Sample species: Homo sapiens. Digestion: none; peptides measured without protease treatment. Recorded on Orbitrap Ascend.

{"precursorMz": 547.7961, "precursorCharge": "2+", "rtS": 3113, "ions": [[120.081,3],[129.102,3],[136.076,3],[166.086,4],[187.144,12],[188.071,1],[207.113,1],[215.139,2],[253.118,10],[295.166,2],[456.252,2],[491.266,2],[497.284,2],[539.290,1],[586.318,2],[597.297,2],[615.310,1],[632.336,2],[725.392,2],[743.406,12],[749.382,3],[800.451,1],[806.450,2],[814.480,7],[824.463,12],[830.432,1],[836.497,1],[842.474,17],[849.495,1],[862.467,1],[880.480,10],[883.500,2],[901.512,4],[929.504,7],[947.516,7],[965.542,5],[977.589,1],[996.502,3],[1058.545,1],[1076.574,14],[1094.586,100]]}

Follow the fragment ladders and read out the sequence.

The neutral mass calculated from the precursor m/z 547.7961 and charge 2+ is 1093.578 Da.

y fragments, read from the C-terminus, starting with one water and one proton (19.018):
y1 166.086: +147.068 = F
y2 253.118: +87.032 = S
y? 836.497: +583.379 = an open gap
y? 965.542: +129.045 = E
Last y -> MH+ (whole peptide): 129.04 = E

The b ions, taken from the N-terminus, build up from a proton (1.007):
b? 615.310: +614.303 = an open gap
b? 743.406: +128.096 = K
b? 842.474: +99.068 = V
b? 929.504: +87.030 = S
From the last b ion up to MH+ less water: 147.07 = F

The complement of y 836.497 lies 356.21 from b 615.310: an open gap

Result: EE[356.21]KVSF, incomplete where a mass is shown.

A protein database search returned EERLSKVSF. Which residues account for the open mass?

Gap 356.21 -> RLS (356.217)
Its calculated mass is 1093.577 Da, and the precursor gives 1093.578.

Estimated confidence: high, 99%
Identified fragments: 120.081 is imm(F), 166.086 is y1, 253.118 is y2, 456.252 is b8-H2O++, 597.297 is b5-H2O, 615.310 is b5, 725.392 is b6-H2O, 743.406 is b6, 814.480 is a7, 824.463 is b7-H2O, 836.497 is y7, 842.474 is b7, 901.512 is a8, 929.504 is b8, 965.542 is y8, 1094.586 is prec